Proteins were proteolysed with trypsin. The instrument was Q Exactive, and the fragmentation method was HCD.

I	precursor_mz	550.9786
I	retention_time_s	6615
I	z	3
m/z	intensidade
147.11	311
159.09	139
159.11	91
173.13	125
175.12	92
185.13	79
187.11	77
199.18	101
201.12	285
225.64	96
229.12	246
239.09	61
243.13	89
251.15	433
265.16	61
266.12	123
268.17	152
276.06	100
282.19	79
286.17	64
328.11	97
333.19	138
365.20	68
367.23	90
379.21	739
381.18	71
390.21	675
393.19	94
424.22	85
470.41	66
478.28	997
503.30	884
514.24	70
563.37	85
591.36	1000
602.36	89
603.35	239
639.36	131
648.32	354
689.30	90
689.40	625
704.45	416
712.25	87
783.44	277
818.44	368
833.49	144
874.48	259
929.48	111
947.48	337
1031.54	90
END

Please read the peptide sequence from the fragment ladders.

Precursor m/z 550.9786, charge 3+, neutral mass 1649.914 Da.

y-ion series, C-terminus onward, starting at 19.018 (water plus a proton):
y1 147.11: +128.09 = K
y2 333.19: +186.08 = W
y3 390.21: +57.02 = G
y4 503.30: +113.09 = L/I
y5 602.36: +99.06 = V
y6 689.40: +87.04 = S
y7 818.44: +129.04 = E
y8 947.48: +129.04 = E
From the end of the y ladder to the whole peptide (MH+): 703.44 = an unread stretch

b ions, from the N-terminus, starting at a proton (1.007):
b2 251.15: +250.14 = a gap that could be H + L/I
b3 379.21: +128.06 = Q
b4 478.28: +99.07 = V
b5 591.36: +113.08 = L/I
b6 704.45: +113.09 = L/I
b7 833.49: +129.04 = E

Reading, N- to C-terminus: <gap 250.14>QVLLEESVLGWK (unresolved stretches are given as masses). L is written for L/I.

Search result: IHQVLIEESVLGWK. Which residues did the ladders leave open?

250.14 Da is IH, whose residues add up to 250.143.
Whole peptide: calculated 1649.914 Da, measured 1649.914.

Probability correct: 0.99
Peak identities:
- 147.11: y1
- 159.09: immonium W
- 159.11: int. SV-CO
- 187.11: int. SV
- 243.13: int. IE
- 251.15: b2
- 266.12: int. HQ
- 333.19: y2
- 365.20: int. HQV
- 379.21: b3
- 390.21: y3
- 478.28: b4
- 503.30: y4
- 563.37: a5
- 591.36: b5
- 602.36: y5
- 689.40: y6
- 704.45: b6
- 818.44: y7
- 833.49: b7
- 929.48: y8-H2O
- 947.48: y8
- 1031.54: b9-H2O